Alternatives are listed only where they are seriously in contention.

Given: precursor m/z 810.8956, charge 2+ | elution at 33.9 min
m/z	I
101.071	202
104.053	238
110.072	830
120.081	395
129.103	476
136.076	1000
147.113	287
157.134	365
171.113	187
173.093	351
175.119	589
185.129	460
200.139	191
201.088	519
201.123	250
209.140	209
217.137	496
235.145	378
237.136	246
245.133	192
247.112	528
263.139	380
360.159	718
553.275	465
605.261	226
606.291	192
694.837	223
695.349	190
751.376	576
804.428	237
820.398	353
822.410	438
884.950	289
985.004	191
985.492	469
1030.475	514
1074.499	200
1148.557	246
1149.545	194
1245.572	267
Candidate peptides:
  MIDLYYAPTPN(+0.98)GHK: likely
Fragment ions: 136.08: imm(Y), 110.07: imm(H), 360.16: b3, 751.38: y7, 217.14: a2, 129.10: y1-H2O, 985.49: y9, 553.28: y5, 822.41: y8, 147.11: y1, 1148.56: y10, 104.05: imm(M), 245.13: b2

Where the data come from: Protein cleavage by trypsin. MS/MS acquired on Q Exactive.